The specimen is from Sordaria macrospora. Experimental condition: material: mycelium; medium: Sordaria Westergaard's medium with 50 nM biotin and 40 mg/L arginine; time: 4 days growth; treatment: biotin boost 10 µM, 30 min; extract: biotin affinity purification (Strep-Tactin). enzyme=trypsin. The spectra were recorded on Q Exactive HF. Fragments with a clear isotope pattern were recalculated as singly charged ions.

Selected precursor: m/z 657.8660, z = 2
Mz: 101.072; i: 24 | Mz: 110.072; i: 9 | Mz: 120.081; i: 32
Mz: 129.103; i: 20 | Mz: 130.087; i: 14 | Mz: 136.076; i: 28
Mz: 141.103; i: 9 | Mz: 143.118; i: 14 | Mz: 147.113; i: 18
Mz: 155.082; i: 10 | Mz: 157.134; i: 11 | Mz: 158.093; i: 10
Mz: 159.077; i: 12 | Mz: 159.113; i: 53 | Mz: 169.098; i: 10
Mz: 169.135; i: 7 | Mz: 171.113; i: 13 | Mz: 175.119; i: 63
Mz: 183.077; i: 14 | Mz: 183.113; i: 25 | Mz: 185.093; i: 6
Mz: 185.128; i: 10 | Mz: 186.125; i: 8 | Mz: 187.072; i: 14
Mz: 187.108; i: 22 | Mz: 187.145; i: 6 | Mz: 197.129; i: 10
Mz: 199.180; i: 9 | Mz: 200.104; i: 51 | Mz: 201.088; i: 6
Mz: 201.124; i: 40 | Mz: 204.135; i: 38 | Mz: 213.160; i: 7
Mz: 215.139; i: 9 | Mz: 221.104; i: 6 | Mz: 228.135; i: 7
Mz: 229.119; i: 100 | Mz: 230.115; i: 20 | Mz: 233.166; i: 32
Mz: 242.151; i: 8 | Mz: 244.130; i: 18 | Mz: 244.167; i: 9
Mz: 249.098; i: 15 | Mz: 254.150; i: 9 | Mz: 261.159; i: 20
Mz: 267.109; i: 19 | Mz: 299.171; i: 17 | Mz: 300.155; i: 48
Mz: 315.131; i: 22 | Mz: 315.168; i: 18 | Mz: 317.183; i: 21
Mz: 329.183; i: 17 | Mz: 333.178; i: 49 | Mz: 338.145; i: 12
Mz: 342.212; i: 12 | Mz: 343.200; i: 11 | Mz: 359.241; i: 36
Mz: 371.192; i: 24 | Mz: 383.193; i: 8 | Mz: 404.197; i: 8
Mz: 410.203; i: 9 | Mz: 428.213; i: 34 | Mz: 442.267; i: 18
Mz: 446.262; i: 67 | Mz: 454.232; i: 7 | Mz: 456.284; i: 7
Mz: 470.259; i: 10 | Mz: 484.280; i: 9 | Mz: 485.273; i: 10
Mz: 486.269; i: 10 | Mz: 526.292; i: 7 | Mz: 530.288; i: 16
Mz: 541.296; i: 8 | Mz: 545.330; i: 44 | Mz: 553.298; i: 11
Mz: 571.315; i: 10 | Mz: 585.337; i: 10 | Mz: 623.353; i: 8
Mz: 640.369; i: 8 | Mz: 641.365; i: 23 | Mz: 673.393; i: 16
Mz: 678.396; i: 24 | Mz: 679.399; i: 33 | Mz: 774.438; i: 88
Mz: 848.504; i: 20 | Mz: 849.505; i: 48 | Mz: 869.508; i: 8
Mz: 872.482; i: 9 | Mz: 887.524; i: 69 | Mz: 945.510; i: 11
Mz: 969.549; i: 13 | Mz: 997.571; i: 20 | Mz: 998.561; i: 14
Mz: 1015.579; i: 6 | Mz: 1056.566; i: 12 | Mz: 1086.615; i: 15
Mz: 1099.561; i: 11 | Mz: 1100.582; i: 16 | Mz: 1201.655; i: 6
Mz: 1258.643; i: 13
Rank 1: LDAQLTQVLE(+57.02)K
Posterior probability: 45%
Runners-up: LDAQLTQVLEK(+57.02) 30%; none of these 25%
The doubt is over which residue is modified.
Precursor neutral mass: 1313.717 Da
Annotated peaks for the first candidate: 101.072 = imm Q | 129.103 = y1-H2O | 130.087 = y1-NH3 | 147.113 = y1 | 201.124 = a2 | 229.119 = b2 | 300.155 = b3 | 315.131 = int(DAQ) | 315.168 = y2-H2O | 329.183 = int(TQV) | 333.178 = y2 | 343.200 = int(QLT) | 410.203 = b4-H2O | 428.213 = b4 | 442.267 = int(LTQV) | 446.262 = y3 | 541.296 = b5 | 545.330 = y4 | 673.393 = y5 | 774.438 = y6 | 869.508 = y7-H2O | 887.524 = y7 | 997.571 = y8-H2O | 998.561 = y8-NH3 | 1015.579 = y8 | 1086.615 = y9 | 1201.655 = y10